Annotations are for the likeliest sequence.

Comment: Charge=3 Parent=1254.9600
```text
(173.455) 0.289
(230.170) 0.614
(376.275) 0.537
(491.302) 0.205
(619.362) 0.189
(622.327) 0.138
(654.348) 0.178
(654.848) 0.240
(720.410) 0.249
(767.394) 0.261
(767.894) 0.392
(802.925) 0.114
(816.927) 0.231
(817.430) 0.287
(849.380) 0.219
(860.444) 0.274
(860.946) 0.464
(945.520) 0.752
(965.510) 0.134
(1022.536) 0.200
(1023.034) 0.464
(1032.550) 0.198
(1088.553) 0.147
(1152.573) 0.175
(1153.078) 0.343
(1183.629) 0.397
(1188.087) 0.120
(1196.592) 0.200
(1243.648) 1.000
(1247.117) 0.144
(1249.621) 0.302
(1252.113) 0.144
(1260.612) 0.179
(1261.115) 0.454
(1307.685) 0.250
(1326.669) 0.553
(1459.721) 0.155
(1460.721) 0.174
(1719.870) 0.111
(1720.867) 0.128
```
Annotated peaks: 376.275 [y(1) +K(+229.16)] | 491.302 [y(2) +D] | 619.362 [y(3) +Q] | 720.410 [y(4) +T] | 945.520 [y(6) +PQ] | 1032.550 [y(7) +S] | 1243.648 [y(9) +PN] | 622.327 [y(9)++] | 1459.721 [y(11) +SE] | 849.380 [b(5)] | 1307.685 [b(7) +TK(+229.16)] | 654.348 [b(7)++] | 767.394 [b(9)++ +PE] | 816.927 [b(10)++ +V] | 1719.870 [b(11) +S] | 860.444 [b(11)++] | 965.510 [b(13)++ +PL] | 1022.536 [b(14)++ +N] | 1152.573 [b(16)++ +ME] | 1260.612 [b(18)++ +SE] | 230.170 [intact tag] | 654.848 [b(7)++ M+1] | 767.894 [b(9)++ M+1] | 817.430 [b(10)++ M+1] | 860.946 [b(11)++ M+1] | 1023.034 [b(14)++ M+1] | 1153.078 [b(16)++ M+1] | 1261.115 [b(18)++ M+1] | 1460.721 [y(11) M+1] | 1720.867 [b(11) M+1]
Candidate peptides:
1. (+229.16)-C(+57.02)C(+57.02)GLETK(+229.16)PEVSPLNMESEPNSPQTQDK(+229.16) - 99%
Modifications: a TMT 6/10/11-plex tag on the N-terminus, carbamidomethylation on C1, carbamidomethylation on C2, a TMT 6/10/11-plex tag on K7 and a TMT 6/10/11-plex tag on K27
Formula: C149[13C]12H263N38[15N]3O55S3
Calculated monoisotopic mass: 3761.8519 Da
Matched intensity: 79%
Backbone bonds with an ion: 15 of 26
Species: Homo sapiens
Measured neutral mass: 3761.858 Da

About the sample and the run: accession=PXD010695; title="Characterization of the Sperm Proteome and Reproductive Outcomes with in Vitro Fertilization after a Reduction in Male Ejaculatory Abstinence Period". The specimen is from Homo sapiens. Digest: trypsin. Note that the data were acquired on Orbitrap Fusion with HCD fragmentation.